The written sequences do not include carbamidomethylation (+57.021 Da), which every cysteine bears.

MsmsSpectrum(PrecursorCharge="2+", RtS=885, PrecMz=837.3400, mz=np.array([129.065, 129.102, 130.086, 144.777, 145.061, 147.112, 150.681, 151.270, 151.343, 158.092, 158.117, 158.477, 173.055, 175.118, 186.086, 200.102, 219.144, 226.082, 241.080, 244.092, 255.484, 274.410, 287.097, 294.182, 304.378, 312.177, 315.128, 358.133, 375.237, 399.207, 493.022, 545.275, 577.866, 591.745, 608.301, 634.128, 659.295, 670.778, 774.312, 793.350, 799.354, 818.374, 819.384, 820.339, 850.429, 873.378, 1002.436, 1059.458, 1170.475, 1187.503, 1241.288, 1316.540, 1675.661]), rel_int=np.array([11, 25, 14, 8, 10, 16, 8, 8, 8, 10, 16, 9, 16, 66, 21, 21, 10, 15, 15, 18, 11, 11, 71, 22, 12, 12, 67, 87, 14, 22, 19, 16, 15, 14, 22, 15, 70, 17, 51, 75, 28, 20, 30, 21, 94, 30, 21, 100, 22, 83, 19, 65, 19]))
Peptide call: (+43.01)-ENAEQGEVDMESHR, probability 99%
Modified residues: carbamylation on the N-terminus
Formula: C64H100N22O29S
Monoisotopic mass: 1672.6747 Da
Error: -5.5 ppm
Explained intensity: 54%
Bonds covered: 12 of 13
Protein match: CD99 antigen (CD99, P14209)
Protein positions: 157-170
Peak labels:
- 145.061: a1
- 158.092: y1-NH3
- 173.055: b1
- 175.118: y1
- 186.086: int NA
- 287.097: b2
- 312.177: y2
- 315.128: int NAE
- 358.133: b3
- 399.207: y3
- 659.295: y5
- 774.312: y6
- 873.378: y7
- 1002.436: y8
- 1059.458: y9
- 1170.475: y10-NH3
- 1187.503: y10
- 1316.540: y11

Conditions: organism=Homo sapiens. The sample: run type: fraction series; strain: HEK293; material: cells; dose: 1 mg peptide; fraction: 01. Protease used: trypsin. Acquired with HCD fragmentation.